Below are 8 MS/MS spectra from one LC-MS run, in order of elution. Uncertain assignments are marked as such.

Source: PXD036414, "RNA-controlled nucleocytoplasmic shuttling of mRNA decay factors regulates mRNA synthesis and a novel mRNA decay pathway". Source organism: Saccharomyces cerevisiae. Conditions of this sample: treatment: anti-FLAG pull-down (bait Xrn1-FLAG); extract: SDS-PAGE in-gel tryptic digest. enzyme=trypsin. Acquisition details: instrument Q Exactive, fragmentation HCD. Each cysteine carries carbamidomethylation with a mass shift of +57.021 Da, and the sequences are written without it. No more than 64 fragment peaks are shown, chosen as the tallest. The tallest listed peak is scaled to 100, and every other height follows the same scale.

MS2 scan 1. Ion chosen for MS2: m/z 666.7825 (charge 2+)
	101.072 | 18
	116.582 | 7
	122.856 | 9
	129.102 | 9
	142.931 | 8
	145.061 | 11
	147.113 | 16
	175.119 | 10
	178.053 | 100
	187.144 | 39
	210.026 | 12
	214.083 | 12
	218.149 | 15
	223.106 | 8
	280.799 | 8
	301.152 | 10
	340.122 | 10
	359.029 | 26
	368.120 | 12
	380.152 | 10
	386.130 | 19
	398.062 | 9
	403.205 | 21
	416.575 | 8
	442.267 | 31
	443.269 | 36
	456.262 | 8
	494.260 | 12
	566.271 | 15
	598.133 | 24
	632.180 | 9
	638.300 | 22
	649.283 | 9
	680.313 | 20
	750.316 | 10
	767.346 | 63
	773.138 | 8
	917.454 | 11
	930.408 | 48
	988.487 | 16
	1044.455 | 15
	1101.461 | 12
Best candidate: GSSGNYSNYNNR [99%]
From protein: Protein PSP2 (PSP2, P50109); Location: 576-587; Measured neutral mass: 1331.550 Da
Interpreted peaks:
145.061,b2
175.119,y1
214.083,b3-H2O
386.130,b5-NH3
403.205,y3
566.271,y4
680.313,y5
750.316,y6-NH3
767.346,y6
930.408,y7
1044.455,y8
1101.461,y9

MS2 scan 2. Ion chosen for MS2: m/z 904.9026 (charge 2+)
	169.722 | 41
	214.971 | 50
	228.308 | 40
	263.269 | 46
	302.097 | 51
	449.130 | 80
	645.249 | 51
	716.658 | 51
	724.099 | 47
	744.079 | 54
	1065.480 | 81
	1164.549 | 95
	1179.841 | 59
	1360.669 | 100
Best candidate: ADDM(+15.99)PVVQADNQTSSSK [90%]
From protein: Vacuolar basic amino acid transporter 4 (VBA4, Q04602); Location: 175-191; Measured neutral mass: 1807.791 Da
Interpreted peaks:
302.097,b3
449.130,b4
645.249,b6
1065.480,y10
1164.549,y11
1360.669,y13

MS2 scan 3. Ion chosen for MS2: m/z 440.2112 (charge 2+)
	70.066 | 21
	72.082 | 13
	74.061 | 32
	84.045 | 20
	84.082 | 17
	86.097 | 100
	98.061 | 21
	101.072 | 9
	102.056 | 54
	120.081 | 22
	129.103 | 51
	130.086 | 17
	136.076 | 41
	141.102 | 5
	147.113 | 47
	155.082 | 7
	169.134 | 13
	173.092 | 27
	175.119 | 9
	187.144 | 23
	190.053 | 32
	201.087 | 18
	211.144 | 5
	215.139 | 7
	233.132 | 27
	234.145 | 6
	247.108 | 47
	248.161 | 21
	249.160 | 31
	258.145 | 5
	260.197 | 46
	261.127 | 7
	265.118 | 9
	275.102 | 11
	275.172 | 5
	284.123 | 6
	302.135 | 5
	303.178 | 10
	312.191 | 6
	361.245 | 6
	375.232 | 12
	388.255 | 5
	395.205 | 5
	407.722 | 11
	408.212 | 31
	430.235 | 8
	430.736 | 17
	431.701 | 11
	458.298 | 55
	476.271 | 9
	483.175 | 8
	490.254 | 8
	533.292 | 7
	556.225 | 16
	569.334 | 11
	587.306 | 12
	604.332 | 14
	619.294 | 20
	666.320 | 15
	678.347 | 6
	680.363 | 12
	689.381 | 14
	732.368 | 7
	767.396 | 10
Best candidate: M(+15.99)LEDDIK [99%]
From protein: Translation initiation factor RLI1 (RLI1, Q03195); Location: 159-165; Measured neutral mass: 878.408 Da
Interpreted peaks:
84.045,imm E-H2O
84.082,imm K-NH3
86.097,imm L/I
102.056,imm E
129.103,y1-H2O
130.086,y1-NH3
147.113,y1
233.132,a2
260.197,y2
261.127,b2
408.212,precursor-CH4SO(2+)
431.701,precursor-NH3(2+)
490.254,y4
556.225,b5-CH4SO
619.294,y5

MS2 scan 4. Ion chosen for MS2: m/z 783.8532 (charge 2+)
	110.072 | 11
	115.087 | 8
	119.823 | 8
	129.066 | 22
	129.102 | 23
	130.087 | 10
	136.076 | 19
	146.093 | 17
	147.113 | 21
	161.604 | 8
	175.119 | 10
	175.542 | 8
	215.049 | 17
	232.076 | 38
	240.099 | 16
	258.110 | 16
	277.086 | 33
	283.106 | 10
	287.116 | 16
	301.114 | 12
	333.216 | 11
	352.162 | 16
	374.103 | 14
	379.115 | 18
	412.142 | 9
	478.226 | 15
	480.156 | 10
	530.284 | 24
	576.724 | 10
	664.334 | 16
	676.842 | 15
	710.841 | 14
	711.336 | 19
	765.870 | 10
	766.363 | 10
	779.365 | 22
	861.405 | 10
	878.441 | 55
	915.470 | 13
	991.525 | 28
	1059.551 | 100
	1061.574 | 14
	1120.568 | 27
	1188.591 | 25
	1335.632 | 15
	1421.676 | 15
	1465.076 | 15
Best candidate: ACM(+15.99)EPCLQIDSVK [90%]
From protein: FKBP12-associated protein 1 (FAP1, P53971); Location: 375-387; Measured neutral mass: 1565.692 Da
Interpreted peaks:
129.102,y1-H2O
130.087,y1-NH3
147.113,y1
232.076,b2
333.216,y3
379.115,b3
530.284,y9(2+)
1059.551,y9
1188.591,y10
1335.632,y11

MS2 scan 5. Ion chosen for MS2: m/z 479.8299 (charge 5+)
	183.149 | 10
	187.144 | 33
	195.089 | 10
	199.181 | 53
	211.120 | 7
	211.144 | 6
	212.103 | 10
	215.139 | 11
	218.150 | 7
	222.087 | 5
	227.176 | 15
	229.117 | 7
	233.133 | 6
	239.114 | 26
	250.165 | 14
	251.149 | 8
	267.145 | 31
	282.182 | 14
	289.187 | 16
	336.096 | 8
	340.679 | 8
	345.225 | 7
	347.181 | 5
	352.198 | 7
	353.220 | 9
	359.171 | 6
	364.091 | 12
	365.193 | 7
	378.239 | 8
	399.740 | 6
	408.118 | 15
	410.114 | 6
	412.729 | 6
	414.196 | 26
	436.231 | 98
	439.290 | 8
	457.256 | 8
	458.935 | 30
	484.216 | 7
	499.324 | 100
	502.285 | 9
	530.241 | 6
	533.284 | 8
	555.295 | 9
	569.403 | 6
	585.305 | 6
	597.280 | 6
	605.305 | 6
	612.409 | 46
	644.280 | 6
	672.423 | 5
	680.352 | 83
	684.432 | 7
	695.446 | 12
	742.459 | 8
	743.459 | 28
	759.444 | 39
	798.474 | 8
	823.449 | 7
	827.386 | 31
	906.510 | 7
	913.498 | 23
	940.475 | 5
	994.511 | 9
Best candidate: no peptide assigned
Measured neutral mass: 2394.113 Da

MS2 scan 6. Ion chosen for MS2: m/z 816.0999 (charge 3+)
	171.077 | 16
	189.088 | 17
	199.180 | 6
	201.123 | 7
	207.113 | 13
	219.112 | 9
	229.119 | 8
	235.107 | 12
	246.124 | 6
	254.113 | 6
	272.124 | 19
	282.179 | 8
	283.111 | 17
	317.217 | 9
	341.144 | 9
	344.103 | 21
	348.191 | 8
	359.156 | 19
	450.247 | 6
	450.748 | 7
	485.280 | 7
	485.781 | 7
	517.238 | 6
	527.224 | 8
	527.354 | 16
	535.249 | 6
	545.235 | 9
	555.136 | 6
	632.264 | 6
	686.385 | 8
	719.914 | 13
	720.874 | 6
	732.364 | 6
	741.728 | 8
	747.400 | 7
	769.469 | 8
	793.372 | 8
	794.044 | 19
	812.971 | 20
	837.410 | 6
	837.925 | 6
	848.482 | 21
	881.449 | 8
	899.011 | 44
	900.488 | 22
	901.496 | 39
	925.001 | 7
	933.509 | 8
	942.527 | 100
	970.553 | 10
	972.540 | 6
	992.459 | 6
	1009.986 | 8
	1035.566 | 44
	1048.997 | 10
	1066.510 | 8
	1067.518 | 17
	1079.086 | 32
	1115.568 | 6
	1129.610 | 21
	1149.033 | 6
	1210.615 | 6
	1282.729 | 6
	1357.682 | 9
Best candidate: STTSWSTASVRPSTLDIEPIAVK [99%]
From protein: Ribosome biogenesis protein NOP53 (NOP53, Q12080); Location: 193-215; Measured neutral mass: 2445.278 Da
Interpreted peaks:
171.077,b2-H2O
189.088,b2
201.123,int(LD-CO)
229.119,int(LD)
272.124,b3-H2O
282.179,int(PIA)
317.217,y3
359.156,b4-H2O
527.354,y5
545.235,b5-H2O
632.264,b6-H2O
719.914,y13(2+)
769.469,y7
812.971,y15(2+)
848.482,y16(2+)
899.011,y17(2+)
933.509,y18-H2O(2+)
942.527,y18(2+)
1035.566,y19(2+)
1079.086,y20(2+)
1129.610,y21(2+)
1282.729,y12

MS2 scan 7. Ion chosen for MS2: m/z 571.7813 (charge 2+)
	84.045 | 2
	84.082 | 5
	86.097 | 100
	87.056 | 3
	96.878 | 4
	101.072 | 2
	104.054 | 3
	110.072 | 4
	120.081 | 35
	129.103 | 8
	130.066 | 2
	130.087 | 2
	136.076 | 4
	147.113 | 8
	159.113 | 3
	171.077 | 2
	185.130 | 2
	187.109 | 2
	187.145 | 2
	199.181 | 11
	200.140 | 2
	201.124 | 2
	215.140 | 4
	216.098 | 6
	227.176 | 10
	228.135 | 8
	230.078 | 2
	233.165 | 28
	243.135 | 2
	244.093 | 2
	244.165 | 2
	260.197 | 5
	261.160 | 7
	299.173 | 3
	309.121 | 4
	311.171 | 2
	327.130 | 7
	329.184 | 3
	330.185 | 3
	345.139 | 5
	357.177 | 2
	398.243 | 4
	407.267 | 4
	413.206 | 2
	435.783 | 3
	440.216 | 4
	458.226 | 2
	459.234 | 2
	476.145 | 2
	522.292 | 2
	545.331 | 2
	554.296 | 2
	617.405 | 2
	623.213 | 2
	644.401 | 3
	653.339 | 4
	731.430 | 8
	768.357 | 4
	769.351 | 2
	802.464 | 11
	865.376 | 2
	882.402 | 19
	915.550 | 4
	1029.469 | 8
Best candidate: LFNDMDFLK [99%]
From protein: U3 small nucleolar RNA-associated protein 10 (UTP10, P42945); Location: 182-190; Measured neutral mass: 1141.548 Da
Interpreted peaks:
84.082,imm K-NH3
86.097,imm L/I
87.056,imm N
104.054,imm M
120.081,imm F
129.103,y1-H2O
130.087,y1-NH3
147.113,y1
230.078,int(ND)
233.165,a2
260.197,y2
261.160,b2
407.267,y3
476.145,int(NDMD)
522.292,y4
653.339,y5
768.357,y6
865.376,y7-NH3
882.402,y7
1029.469,y8
Probably co-isolated: GGIIASVGDILK/2 at m/z 571.84, with b3 228.135, y5 545.331, y6 644.401, y7 731.430, y8 802.464, y9 915.550

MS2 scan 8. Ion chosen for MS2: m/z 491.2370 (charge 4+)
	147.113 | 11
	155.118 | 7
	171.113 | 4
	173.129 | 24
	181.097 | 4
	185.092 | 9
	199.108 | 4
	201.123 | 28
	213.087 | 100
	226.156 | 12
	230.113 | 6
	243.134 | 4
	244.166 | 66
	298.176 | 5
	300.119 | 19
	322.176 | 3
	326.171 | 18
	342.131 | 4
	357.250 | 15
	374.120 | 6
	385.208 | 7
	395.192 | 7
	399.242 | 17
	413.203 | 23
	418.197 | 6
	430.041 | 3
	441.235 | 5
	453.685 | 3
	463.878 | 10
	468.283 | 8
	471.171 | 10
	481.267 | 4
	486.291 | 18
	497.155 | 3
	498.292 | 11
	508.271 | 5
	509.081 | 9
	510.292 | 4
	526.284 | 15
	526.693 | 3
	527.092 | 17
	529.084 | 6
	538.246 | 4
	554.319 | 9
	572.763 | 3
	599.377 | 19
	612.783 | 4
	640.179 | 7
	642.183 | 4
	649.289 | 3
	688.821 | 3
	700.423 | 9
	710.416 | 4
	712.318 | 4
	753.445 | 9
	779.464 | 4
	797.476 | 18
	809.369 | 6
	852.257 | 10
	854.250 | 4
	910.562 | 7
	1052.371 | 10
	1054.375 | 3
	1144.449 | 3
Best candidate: no confident match
Measured neutral mass: 1960.919 Da